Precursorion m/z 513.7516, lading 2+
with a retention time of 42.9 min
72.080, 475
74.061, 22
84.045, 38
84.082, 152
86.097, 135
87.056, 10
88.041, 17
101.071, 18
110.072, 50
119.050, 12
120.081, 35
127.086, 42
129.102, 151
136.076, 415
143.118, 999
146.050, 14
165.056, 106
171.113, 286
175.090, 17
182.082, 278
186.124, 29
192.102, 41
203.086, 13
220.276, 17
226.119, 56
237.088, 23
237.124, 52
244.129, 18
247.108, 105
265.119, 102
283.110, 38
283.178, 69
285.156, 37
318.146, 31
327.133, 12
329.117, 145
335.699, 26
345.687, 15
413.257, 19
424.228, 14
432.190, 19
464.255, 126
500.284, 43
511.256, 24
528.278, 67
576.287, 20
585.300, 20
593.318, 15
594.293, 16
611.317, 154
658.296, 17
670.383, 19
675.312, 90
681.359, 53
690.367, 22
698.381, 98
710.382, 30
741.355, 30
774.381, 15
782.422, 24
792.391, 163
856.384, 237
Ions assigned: immonium V = 72.08, immonium K-NH3 = 84.08, immonium L/I = 86.10, immonium N = 87.06, immonium D = 88.04, immonium Y = 136.08, a_2 = 143.12, b_2 = 171.11, y_1 = 182.08, int(DK) = 244.13, y_2-CH4SO = 265.12, int(NGL) = 285.16, int(GLM[Oxidation]) = 318.15, y_2 = 329.12, int(NGLM[Oxidation]) = 432.19, a_5 = 500.28, b_5-NH3 = 511.26, b_5 = 528.28, b_6 = 585.30, b_7-NH3 = 681.36, b_7 = 698.38, y_6 = 741.36, y_7-CH4SO = 792.39, y_7 = 856.38
ID: AVDKNGLM[Oxidation]Y - 0.99
Calculated monoisotopic mass: 1025.4852 Da; Precursor mass error: +3.4 ppm; Share of listed intensity explained: 71%; Protein: Teneurin-2 (TENM2, Q9NT68); Precursor neutral mass: 1025.489 Da

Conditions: organism=Homo sapiens. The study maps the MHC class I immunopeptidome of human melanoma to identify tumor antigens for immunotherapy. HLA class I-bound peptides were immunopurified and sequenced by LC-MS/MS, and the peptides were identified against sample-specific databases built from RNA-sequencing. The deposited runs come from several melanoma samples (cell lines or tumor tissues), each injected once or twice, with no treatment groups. Experimental condition: extract: MHC class I immunoprecipitated peptides. These peptides were analyzed without prior protease digestion. Spectra were acquired on orbitrap.